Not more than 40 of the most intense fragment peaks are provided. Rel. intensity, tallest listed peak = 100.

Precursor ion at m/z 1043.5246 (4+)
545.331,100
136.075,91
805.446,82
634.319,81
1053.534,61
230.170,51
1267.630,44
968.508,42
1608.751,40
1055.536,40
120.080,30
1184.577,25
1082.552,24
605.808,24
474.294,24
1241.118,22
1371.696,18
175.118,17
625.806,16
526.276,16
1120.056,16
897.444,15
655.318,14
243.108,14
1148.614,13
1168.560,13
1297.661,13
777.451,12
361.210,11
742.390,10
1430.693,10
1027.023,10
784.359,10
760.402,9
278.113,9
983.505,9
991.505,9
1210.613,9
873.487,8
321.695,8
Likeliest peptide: (+229.16)-MLAPYYNQGYFLIEEGSK(+229.16)PEDVDGVLEEFGFR
Match confidence: near certain
Alternatives: none close
Mass error: -0.2 ppm
Intensity explained: 91%
Observed mass: 4170.069 Da
Stretches of unproven order: P4-Y5, P19-D21, G24-V25, F29-F31
What each peak is:
  545.33 b3
  136.08 imm Y
  805.45 b5
  634.32 y11^2+
  1053.53 y9
  230.17 intact tag
  1267.63 b9
  968.51 b6
  1608.75 y14
  1055.54 y17^2+
  120.08 imm F
  1184.58 y19^2+
  1082.55 b7
  474.29 b2
  1241.12 y20^2+
  175.12 y1
  625.81 y11-NH3^2+
  526.28 y4
  1120.06 y18^2+
  897.44 y7
  655.32 y5
  243.11 NQ internal
  1168.56 y10
  1297.66 y21^2+
  777.45 a5
  361.21 b1
  1430.69 b10
  1027.02 y16^2+
  784.36 y6
  278.11 YN internal
  983.51 y15^2+
  1210.61 b8

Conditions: Sample from Mus musculus. Sample conditions: strain: C57BL/6N; sex: male and female mixed in TMT set. The protease used was trypsin. The instrument was Orbitrap Exploris 240, and the fragmentation method was HCD.